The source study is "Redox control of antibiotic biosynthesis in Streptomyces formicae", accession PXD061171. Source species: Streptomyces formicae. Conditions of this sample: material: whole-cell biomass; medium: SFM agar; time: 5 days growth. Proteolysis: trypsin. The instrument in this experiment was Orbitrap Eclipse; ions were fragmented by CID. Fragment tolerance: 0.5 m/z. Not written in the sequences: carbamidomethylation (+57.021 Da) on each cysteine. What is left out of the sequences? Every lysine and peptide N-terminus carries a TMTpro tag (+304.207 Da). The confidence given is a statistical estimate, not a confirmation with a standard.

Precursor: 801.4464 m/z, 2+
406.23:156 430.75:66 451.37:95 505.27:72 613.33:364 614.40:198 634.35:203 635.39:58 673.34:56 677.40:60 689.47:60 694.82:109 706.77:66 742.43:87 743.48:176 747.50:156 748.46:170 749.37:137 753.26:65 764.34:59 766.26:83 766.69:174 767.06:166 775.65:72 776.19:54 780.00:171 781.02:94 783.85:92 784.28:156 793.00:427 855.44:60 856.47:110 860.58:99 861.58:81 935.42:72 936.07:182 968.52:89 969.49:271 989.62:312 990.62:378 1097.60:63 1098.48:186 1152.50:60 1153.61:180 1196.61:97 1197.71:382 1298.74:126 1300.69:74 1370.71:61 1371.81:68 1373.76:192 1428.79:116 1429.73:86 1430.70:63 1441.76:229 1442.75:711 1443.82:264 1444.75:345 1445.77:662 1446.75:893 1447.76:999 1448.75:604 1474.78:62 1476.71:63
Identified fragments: 613.33 y5, 742.43 y6, 855.44 y7, 968.52 y8, 1097.60 y9, 1196.61 y10, 406.23 b1, 505.27 b2, 634.35 b3, 747.50 b4, 860.58 b5, 989.62 b6, 1152.50 b7, 1370.71 b9, 635.39 b3 isotope
Proposed peptide: TVELLEYFAGR
Confidence: strong, 90%
Other contenders: nothing close
Modified residues: only the fixed ones; Elemental formula: C68[13C]7H117N15[15N]2O21; Calculated monoisotopic mass: 1600.8785 Da; Precursor mass error: -0.2 ppm; Intensity explained: 16%; Backbone bonds with an ion: 8 of 10; Observed mass: 1600.878 Da